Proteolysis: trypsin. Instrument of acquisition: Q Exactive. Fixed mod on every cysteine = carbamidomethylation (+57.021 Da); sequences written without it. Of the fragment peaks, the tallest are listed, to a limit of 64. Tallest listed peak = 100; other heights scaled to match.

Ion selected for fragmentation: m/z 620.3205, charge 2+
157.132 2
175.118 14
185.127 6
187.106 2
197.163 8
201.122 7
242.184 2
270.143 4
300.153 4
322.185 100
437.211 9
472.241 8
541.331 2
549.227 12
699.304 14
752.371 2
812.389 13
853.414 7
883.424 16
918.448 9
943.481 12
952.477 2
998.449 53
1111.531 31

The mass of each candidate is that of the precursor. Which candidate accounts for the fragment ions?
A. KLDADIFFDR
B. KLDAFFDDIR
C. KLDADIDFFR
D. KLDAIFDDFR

Option D. Match counts for b and y ions: 7 for A, 6 for B, 8 for C and 11 for D.

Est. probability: 99%
Assignments: 157.132 (AI-28 internal), 175.118 (y1), 185.127 (AI internal), 242.184 (b2), 300.153 (LDA internal), 322.185 (y2), 437.211 (y3), 541.331 (b5), 699.304 (y5), 812.389 (y6), 883.424 (y7), 918.448 (b8), 998.449 (y8), 1111.531 (y9)